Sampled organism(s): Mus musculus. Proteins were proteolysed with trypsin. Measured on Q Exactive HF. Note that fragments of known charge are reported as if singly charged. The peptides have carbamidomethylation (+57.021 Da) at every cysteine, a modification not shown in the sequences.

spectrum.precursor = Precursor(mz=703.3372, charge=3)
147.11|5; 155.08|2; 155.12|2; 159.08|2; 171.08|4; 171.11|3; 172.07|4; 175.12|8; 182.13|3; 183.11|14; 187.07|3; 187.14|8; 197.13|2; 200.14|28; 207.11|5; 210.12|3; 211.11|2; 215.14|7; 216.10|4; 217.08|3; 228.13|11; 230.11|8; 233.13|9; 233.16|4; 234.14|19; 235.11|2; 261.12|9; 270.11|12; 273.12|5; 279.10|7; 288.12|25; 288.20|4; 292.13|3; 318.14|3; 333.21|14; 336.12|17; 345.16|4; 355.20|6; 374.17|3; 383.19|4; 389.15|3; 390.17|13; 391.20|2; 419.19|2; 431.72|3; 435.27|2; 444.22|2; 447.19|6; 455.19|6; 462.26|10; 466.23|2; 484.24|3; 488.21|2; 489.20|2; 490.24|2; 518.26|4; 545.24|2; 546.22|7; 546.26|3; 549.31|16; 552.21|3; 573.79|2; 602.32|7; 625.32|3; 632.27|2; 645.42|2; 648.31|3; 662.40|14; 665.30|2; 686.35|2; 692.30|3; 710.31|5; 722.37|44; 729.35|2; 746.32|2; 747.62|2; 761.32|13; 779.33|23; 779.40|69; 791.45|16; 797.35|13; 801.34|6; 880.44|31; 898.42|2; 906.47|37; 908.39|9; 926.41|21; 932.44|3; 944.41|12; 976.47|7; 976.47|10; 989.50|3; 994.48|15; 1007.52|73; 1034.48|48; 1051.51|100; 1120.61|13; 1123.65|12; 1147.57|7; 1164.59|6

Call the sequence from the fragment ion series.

Taking the precursor at m/z 703.3372 with its charge of 3+, we get a neutral mass of 2106.990 Da.

y ions, from the C-terminus, starting at water plus a proton (19.018):
y1 147.11: +128.09 = K
y2 234.14: +87.03 = S
y3 333.21: +99.07 = V
y4 462.26: +129.05 = E
y5 625.32: +163.06 = Y
y6 722.37: +97.05 = P
y7 779.40: +57.03 = G
y8 880.44: +101.04 = T
y9 994.48: +114.04 = N
y10 1051.51: +57.03 = G
y11 1164.59: +113.08 = L/I
From: last y ion; to: whole peptide (MH+); difference: 943.41 = an unread stretch

b series read N-terminus first; origin at a proton (1.007):
b2 228.13: +227.12 = possibly A + R, or L/I + N, or Q + V (order not shown)
b3 391.20: +163.07 = Y
b? 710.31: +319.11 = an unread stretch
b? 797.35: +87.04 = S
b? 944.41: +147.06 = F

Together the steps give [227.12]Y[319.11]SFLGNTGPYEVSK, with each open stretch written as its mass. Each L may be isoleucine.

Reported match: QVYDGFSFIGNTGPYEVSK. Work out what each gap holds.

227.12 = QV (calculated 227.127)
319.11 = DGF (calculated 319.117)
Peptide mass: 2106.990 Da (calculated).

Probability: 0.99
Peak assignments:
y1: 147.11
y2: 234.14
y3: 333.21
y4: 462.26
y5: 625.32
y6: 722.37
y7: 779.40
y8: 880.44
y9: 994.48
y10: 1051.51
y11: 1164.59
b2: 228.13
b3: 391.20
b6: 710.31
b7: 797.35
b8: 944.41
y8-H2O++: 431.72
y9-H2O: 976.47
y10-NH3: 1034.48
y11-NH3: 1147.57
y11-H2O++: 573.79
b2-H2O: 210.12
b2-NH3: 211.11
b3-NH3: 374.17
b4-H2O: 488.21
b4-NH3: 489.20
b5-H2O: 545.24
b5-NH3: 546.22
b6-H2O: 692.30
b7-H2O: 779.33
b8-H2O: 926.41
a2: 200.14
GP internal: 155.08
TG internal: 159.08
IG internal: 171.11
GN internal: 172.07
FS-CO internal: 207.11
NT internal: 216.10
PY-CO internal: 233.13
FS internal: 235.11
PY internal: 261.12
GNT internal: 273.12
YD internal: 279.10
GFS internal: 292.13
GPY internal: 318.14
YDG internal: 336.12
PYE internal: 390.17
TGPY internal: 419.19
GPYE internal: 447.19